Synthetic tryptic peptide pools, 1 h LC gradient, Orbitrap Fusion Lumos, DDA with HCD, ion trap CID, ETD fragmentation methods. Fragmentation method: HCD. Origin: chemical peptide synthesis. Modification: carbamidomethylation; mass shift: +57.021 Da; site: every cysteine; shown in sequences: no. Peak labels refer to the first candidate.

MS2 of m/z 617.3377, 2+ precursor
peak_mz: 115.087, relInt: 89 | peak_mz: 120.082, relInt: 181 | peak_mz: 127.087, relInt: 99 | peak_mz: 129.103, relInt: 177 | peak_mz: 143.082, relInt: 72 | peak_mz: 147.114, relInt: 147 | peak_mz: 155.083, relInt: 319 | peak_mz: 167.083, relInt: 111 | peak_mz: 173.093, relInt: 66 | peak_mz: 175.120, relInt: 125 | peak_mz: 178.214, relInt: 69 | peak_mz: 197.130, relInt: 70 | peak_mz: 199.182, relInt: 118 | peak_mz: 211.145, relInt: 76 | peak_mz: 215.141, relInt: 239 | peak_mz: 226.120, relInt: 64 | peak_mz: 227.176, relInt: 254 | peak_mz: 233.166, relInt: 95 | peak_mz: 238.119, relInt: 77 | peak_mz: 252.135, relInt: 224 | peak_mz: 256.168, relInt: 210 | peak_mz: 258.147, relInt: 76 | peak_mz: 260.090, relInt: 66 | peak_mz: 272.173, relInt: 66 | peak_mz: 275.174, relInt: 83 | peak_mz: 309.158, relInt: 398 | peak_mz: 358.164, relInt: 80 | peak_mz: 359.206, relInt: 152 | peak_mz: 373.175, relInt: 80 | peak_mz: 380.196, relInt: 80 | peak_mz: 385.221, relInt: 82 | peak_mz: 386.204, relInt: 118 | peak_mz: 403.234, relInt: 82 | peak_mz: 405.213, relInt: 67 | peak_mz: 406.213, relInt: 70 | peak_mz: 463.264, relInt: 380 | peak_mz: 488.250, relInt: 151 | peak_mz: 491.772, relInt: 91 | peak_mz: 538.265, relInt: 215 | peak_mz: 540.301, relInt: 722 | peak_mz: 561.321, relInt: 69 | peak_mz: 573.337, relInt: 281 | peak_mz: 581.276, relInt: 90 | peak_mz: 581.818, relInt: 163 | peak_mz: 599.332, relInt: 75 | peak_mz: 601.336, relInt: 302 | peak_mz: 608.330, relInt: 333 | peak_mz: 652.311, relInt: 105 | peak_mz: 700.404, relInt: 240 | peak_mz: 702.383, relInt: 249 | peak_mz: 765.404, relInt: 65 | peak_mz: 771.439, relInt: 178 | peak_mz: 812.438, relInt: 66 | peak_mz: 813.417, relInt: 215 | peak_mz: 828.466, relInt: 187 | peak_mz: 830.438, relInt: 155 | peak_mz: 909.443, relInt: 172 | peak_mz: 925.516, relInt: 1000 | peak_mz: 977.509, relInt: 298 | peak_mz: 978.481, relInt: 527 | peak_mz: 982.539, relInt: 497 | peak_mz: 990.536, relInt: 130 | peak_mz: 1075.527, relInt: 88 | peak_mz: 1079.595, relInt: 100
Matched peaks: y_1+ +R 175.12, y_2+ +P 272.17, y_3+ +S 359.21, y_4+ +E 488.25, y_5+ +L 601.34, y_6+ +V 700.40, y_7+ +A 771.44, y_8+ +G 828.47, y_9+ +P 925.52, y_9++ 463.26, y_10+ +G 982.54, y_10++ 491.77, y_11+ +P 1079.60, y_11++ 540.30, b_2+ +(+26.02)-AG 155.08, b_3+ +P 252.14, b_4+ +G 309.16, b_5+ +P 406.21, a_2+ 127.09, prec-H2O++ 608.33, int. PGA 226.12, int. PGPGA 380.20
Possible peptides:
1) (+26.02)-AGPGPGAVLESPR - 90%
Theoretical neutral mass: 1232.6513 Da | Bonds covered: 11 of 12 | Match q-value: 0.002 | Neutral mass: 1232.661 Da